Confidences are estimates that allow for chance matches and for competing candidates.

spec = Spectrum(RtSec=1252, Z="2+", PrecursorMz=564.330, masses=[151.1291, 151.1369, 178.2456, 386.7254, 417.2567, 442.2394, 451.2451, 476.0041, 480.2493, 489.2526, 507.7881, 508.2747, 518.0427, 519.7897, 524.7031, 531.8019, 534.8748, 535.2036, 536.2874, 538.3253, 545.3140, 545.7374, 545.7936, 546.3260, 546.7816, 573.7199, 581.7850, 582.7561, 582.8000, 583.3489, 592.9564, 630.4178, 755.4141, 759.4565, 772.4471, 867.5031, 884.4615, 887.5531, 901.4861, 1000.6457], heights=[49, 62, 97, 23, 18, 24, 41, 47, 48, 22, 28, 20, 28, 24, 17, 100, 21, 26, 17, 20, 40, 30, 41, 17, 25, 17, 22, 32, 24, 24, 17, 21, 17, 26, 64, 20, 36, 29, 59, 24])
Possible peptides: {"ILENIQRNK": "secure, 99%"}
Molecular formula: C48H86N16O15 | Bond coverage: 6 of 8 | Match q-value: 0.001 | Source protein: General transcription and DNA repair factor IIH helicase subunit XPD (ERCC2, P18074) | Location: 557-565 | Taxon: Homo sapiens | Residues whose order the peaks leave open: N4-I5, N8-K9
Fragment matches: {"386.7254": "y6++", "417.2567": "y3", "442.2394": "y7-H2O++", "451.2451": "y7++", "507.7881": "y8++", "545.3140": "y4", "583.3489": "b5", "755.4141": "y6-NH3", "772.4471": "y6", "867.5031": "b7", "884.4615": "y7-NH3", "901.4861": "y7"}

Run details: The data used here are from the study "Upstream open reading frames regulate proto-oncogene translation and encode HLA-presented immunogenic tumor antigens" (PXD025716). Sample source (organism): Homo sapiens. Sample conditions: material: CD34-enriched hematopoietic progenitor cells from mobilized blood; clinical group: benign (no hematological malignancy); extract: HLA class I peptides (W6/32 immunoaffinity); method: nano-LC-MS/MS, Orbitrap Fusion Lumos, CID, positive. Note that the peptides were measured with no protease digestion. Ions fragmented via CID.